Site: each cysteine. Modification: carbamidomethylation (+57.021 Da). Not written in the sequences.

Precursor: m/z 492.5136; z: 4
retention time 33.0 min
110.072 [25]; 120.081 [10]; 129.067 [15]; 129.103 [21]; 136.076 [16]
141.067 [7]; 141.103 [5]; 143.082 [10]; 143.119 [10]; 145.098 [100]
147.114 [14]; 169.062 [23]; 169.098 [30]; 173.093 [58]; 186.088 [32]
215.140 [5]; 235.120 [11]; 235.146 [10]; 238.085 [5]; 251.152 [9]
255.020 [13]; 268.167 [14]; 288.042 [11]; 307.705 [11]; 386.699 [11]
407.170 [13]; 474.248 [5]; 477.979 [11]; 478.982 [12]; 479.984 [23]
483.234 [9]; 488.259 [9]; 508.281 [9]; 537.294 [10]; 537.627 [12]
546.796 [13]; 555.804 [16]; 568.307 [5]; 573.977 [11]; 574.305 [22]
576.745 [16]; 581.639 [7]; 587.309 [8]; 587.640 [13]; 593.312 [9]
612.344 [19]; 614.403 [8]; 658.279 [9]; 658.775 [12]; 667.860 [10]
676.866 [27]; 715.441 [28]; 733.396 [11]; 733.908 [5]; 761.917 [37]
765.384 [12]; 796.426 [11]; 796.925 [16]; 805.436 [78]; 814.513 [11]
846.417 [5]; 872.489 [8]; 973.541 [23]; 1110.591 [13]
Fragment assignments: y1+ +K = 147.114; y5+ = 614.403; y5++ = 307.705; y7+ +EE = 872.489; y8+ +T = 973.541; y9+ +H = 1110.591; y9++ = 555.804; y10++ +L = 612.344; y11++ +E = 676.866; y13++ +GL = 761.917; y13+++ = 508.281; y14++ +S = 805.436; y14+++ = 537.294; b2+ +TA = 173.093; y1-H2O+ = 129.103; y9-H2O++ = 546.796; y11-H2O++ = 667.860; y14-H2O++ = 796.426; y14-NH3++ = 796.925; a2+ = 145.098; precursor-NH3++++ = 488.259; int(AG) = 129.067; int(GQ) = 186.088; int(LH) = 251.152; H immonium = 110.072; y14+++ isotope = 537.627
Potential peptides:
1. TAGQSGLELHTEETRPLK | 0.99
Modifications: none
Share of listed intensity explained: 57%
Bonds covered: 10 of 17
Precursor neutral mass: 1966.025 Da

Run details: Sample origin: Homo sapiens. The proteins underwent trypsin digestion. The experiment used HCD for fragmentation.